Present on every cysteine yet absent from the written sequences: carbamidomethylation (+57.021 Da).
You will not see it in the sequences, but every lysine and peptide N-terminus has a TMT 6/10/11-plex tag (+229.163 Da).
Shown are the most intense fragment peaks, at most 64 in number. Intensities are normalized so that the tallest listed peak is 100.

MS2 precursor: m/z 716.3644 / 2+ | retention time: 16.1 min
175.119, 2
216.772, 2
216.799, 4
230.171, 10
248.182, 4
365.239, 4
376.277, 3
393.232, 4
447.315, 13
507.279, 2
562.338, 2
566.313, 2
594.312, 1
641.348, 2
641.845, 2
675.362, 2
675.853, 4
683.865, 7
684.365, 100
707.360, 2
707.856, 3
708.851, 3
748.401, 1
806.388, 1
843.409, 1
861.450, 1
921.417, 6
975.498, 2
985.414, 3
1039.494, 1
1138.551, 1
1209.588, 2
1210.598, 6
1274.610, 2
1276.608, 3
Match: YNSM(ox)EDAK
Confidence: 99%
Calculated mass: 1430.7117 Da
Error: +1.8 ppm
Taxon: Rattus norvegicus
Assigned peaks:
175.119, 2 <?>
216.772, 2 <?>
216.799, 4 <?>
230.171, 10 <intact tag>
248.182, 4 <?>
365.239, 4 <a1>
376.277, 3 <y1>
393.232, 4 <b1>
447.315, 13 <y2>
507.279, 2 <b2>
562.338, 2 <y3>
566.313, 2 <a3>
594.312, 1 <b3>
641.348, 2 <?>
641.845, 2 <?>
675.362, 2 <?>
675.853, 4 <?>
683.865, 7 <?>
684.365, 100 <p-CH4SO^2>
707.360, 2 <p-H2O^2>
707.856, 3 <p-NH3^2>
708.851, 3 <?>
748.401, 1 <?>
806.388, 1 <b5-CH4SO>
843.409, 1 <?>
861.450, 1 <y6-CH4SO>
921.417, 6 <b6-CH4SO>
975.498, 2 <y7-CH4SO>
985.414, 3 <b6>
1039.494, 1 <y7>
1138.551, 1 <?>
1209.588, 2 <?>
1210.598, 6 <?>
1274.610, 2 <?>
1276.608, 3 <?>

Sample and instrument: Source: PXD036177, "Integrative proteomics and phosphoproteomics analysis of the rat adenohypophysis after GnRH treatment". The sample is from Rattus norvegicus. Sample conditions: material: adenohypophysis; multiplexed conditions: negative control and GnRH (gonadorelin) treated. The peptides result from digestion with trypsin. Spectra were recorded on Q Exactive HF using HCD fragmentation.